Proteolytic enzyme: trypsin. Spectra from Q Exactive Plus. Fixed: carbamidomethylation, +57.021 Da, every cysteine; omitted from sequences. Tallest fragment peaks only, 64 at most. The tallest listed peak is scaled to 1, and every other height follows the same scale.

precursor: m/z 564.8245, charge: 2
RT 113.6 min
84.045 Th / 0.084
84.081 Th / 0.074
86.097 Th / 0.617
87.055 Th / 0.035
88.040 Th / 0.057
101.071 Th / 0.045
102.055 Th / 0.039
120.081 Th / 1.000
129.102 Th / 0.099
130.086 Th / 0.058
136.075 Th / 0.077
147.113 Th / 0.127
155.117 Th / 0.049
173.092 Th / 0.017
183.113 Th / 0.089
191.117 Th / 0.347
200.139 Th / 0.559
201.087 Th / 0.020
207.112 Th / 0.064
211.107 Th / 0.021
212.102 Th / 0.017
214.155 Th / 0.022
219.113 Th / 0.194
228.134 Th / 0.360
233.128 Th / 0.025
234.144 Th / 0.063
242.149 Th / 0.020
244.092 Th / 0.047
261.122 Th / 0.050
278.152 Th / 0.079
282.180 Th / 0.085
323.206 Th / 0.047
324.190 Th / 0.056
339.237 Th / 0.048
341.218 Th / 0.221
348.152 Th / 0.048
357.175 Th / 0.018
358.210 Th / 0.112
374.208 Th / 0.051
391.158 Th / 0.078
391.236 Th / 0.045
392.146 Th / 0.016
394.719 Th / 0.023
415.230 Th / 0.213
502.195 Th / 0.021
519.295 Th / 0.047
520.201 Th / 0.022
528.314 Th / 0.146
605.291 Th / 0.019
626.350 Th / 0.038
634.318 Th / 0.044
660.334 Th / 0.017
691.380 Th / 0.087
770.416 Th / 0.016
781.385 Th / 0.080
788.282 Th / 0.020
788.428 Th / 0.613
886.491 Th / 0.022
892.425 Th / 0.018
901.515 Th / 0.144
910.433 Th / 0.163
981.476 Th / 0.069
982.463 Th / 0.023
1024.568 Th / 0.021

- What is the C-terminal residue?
  Lysine, symbol K.

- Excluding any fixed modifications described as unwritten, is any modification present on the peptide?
  Modifications to report: none.

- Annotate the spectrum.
  y1 +K 147.11
y3 +PN 358.21
y4 +G 415.23
y5 +L 528.31
y6 +Y 691.38
y7 +P 788.43
y7 2+ 394.72
y8 +L 901.52
b2 +NL 228.13
b3 +L 341.22
y1-H2O 129.10
y1-NH3 130.09
b2-NH3 211.11
b3-H2O 323.21
b3-NH3 324.19
a1 87.06
a2 200.14
internal PN 212.10
internal PY-CO 233.13
internal PY 261.12
internal LPY 374.21
imm(K-NH3) 84.08
imm(L/I) 86.10
imm(Y) 136.08

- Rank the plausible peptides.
  NLLPYLGPNK, probability 0.99
Apparently also in the isolation window: FAEFDQIMK, charge 2, m/z 564.77; its peaks: b2 219.11, y2 278.15, b3 348.15, y3 391.24, y4 519.30, y5 634.32, y6 781.39, y7 910.43, y8 981.48